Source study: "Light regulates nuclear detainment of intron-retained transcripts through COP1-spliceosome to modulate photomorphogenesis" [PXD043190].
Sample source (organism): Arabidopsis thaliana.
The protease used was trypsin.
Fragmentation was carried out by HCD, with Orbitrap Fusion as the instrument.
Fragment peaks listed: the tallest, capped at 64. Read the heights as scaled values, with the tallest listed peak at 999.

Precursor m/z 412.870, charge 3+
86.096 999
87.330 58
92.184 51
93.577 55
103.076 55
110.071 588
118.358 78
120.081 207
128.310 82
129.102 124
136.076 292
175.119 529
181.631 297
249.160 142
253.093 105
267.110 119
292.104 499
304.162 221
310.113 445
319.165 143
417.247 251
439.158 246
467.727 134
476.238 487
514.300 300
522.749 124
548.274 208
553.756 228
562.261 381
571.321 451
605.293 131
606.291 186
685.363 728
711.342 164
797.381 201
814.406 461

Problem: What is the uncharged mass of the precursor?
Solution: 1235.588 Da, calculated as (m/z − 1.00728) × 3.

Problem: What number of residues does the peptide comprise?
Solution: A total of 11 residues.

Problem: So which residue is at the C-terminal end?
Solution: Arginine, symbol R.

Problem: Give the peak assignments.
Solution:
- Imm-L/I, 86.096
- y6, 685.363
- Imm-H, 110.071
- y1, 175.119
- y8++, 476.238
- y7, 814.406
- y5, 571.321
- internal GDH, 310.113
- y10++, 562.261
- y4, 514.300
- y3, 417.247
- internal GDHE, 439.158
- y2, 304.162
- y7-NH3, 797.381
- y8-NH3++, 467.727
- internal HE, 267.110
- internal DH, 253.093

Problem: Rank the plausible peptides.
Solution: IGDHENGPLER (prob. 0.99)

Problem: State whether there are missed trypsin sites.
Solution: Count: 0.